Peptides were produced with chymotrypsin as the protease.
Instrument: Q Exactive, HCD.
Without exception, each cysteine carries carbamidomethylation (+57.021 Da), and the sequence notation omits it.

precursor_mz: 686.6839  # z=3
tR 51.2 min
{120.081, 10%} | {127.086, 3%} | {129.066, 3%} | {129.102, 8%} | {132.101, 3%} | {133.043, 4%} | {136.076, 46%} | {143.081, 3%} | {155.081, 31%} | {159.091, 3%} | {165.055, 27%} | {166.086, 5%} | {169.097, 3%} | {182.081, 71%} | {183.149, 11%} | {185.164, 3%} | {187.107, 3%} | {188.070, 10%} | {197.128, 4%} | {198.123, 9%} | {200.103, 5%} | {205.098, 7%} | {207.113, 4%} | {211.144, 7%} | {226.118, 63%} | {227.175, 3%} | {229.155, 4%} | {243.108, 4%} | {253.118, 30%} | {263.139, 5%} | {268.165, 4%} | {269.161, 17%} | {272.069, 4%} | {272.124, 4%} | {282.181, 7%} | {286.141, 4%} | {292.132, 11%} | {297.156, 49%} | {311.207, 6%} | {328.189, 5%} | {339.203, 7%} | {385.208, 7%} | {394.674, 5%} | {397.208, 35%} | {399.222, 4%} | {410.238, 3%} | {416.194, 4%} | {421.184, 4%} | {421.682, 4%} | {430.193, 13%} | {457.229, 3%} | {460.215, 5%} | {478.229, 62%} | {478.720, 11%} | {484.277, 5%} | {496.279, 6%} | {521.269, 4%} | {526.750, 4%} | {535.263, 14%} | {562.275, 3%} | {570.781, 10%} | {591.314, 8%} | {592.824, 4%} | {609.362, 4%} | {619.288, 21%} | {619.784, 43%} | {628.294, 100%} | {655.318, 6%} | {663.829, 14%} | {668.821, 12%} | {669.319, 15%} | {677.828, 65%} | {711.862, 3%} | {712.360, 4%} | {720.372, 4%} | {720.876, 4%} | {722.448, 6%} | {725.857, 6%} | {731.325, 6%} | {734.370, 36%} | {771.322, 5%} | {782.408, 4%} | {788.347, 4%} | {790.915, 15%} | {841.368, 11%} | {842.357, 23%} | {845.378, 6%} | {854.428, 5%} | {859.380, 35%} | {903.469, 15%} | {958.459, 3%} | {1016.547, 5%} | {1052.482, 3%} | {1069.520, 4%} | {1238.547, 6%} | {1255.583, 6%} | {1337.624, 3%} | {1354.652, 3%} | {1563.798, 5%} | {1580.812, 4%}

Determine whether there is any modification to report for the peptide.
Modifications to report: none.

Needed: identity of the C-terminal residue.
Tyrosine, Y.

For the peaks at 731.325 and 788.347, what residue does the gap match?
The step is 57.022; glycine (G) has residue mass 57.021 and matches it.

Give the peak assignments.
182.081 = y1; 253.118 = y2; 478.229 = y5; 591.314 = y6; 731.325 = b7; 788.347 = b8; 394.674 = b8++; 859.380 = b9; 430.193 = b9++; 478.720 = b10++; 1069.520 = b11; 535.263 = b11++; 570.781 = b12++; 1255.583 = b13; 628.294 = b13++; 1354.652 = b14; 677.828 = b14++; 734.370 = b15++; 1580.812 = b16; 790.915 = b16++; 903.469 = b19++; 771.322 = b8-NH3; 841.368 = b9-H2O; 842.357 = b9-NH3; 421.184 = b9-H2O++; 421.682 = b9-NH3++; 1052.482 = b11-NH3; 526.750 = b11-NH3++; 1238.547 = b13-NH3; 619.288 = b13-H2O++; 619.784 = b13-NH3++; 1337.624 = b14-NH3; 668.821 = b14-H2O++; 669.319 = b14-NH3++; 725.857 = b15-NH3++; 1563.798 = b16-NH3; 127.086 = internal PG-CO; 129.066 = internal GA; 143.081 = internal AA; 155.081 = internal PG; 169.097 = internal AP; 183.149 = internal PI-CO; 200.103 = internal GAA; 211.144 = internal PI; 226.118 = internal GAP; 227.175 = internal IL; 268.165 = internal LPG; 272.124 = internal GDV; 282.181 = internal API; 286.141 = internal ADV; 297.156 = internal PGAA; 328.189 = internal DVI; 339.203 = internal GAPI; 397.208 = internal PIAD; 399.222 = internal IADV; 496.279 = internal PIADV; 609.362 = internal PIADVI; 136.076 = imm(Y)

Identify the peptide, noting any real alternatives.
QGHHGDVGAPIADVILPGAAY
Est. probability: 0.99

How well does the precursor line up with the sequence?
With a calculated m/z of 686.6850, the error comes to -1.5 ppm.

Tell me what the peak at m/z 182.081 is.
Assignment for m/z 182.081: y1, i.e. the last residue (Y), charge 1+.

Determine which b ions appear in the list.
b7, b8, b9, b10, b11, b12, b13, b14, b15, b16 and b19.